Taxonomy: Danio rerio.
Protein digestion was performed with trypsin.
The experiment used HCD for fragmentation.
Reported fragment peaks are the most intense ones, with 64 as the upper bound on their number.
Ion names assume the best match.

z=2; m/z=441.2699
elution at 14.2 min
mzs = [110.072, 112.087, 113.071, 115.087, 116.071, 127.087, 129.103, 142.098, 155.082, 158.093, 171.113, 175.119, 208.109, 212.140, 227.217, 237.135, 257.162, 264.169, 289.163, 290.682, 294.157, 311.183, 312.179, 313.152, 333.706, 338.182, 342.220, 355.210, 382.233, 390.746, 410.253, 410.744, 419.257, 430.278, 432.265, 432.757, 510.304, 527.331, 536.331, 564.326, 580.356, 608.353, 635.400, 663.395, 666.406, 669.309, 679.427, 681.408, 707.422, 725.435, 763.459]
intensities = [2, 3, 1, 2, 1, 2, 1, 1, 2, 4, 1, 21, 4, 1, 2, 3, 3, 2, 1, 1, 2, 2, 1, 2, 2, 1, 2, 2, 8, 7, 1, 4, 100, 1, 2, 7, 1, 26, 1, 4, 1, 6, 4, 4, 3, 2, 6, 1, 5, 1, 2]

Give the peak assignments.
{"112.09": "R-NH3 immonium", "158.09": "y1-NH3", "171.11": "a2", "175.12": "y1", "257.16": "y2-NH3", "264.17": "y5^2+", "311.18": "internal-RPG", "333.71": "y6-NH3^2+", "338.18": "b3-NH3", "342.22": "y6^2+", "355.21": "b3", "382.23": "y7-NH3^2+", "390.75": "y7^2+", "410.25": "internal-RPGV", "430.28": "y4", "432.27": "precursor-H2O^2+", "432.76": "precursor-NH3^2+", "510.30": "y5-NH3", "527.33": "y5", "580.36": "a6", "608.35": "b6", "666.41": "y6-NH3", "679.43": "a7", "707.42": "b7", "763.46": "y7-NH3"}

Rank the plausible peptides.
TPRPGVVR
Reliability: almost certain, 99%

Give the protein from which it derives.
GTPase activating protein (SH3 domain) binding protein 1 (g3bp1, Q7ZVG3), residues 317 to 324.

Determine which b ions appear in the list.
b3, b6 and b7.

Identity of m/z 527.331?
m/z 527.331 is labelled y5, which refers to the last 5 residues (PGVVR), charge 1+.

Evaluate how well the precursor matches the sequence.
The theoretical m/z is 441.2694, which gives an error of +1.1 ppm.